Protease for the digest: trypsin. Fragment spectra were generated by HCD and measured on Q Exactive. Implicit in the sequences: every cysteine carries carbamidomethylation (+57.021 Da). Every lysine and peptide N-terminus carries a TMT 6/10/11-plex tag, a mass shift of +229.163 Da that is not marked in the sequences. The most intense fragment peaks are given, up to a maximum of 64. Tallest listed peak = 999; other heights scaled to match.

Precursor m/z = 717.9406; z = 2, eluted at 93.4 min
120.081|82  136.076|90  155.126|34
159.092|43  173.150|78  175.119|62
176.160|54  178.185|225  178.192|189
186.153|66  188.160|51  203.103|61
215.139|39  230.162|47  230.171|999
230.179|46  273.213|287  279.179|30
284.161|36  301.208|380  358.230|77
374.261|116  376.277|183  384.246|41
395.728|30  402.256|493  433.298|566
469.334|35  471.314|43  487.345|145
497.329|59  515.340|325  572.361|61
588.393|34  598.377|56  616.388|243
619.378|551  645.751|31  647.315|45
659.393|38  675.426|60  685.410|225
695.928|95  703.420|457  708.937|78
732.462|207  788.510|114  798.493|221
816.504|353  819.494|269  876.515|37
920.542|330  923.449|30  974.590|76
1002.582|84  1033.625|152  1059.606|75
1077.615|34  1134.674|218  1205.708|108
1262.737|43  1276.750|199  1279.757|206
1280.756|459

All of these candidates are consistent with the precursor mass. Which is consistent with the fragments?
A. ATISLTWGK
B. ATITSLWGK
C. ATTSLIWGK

ATITSLWGK, labeled B. The number of matched b and y ions is 12 for A, 16 for B and 12 for C.

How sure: 0.99
Ions assigned:
159.092	imm(W)
215.139	TI internal
230.171	intact tag
273.213	a1
301.208	b1
374.261	a2
376.277	y1
384.246	b2-H2O
402.256	b2
433.298	y2
487.345	a3
497.329	b3-H2O
515.340	b3
588.393	a4
598.377	b4-H2O
616.388	b4
619.378	y3
675.426	a5
685.410	b5-H2O
703.420	b5
708.937	parent-H2O(2+)
732.462	y4
788.510	a6
798.493	b6-H2O
816.504	b6
819.494	y5
920.542	y6
974.590	a7
1002.582	b7
1033.625	y7
1059.606	b8
1134.674	y8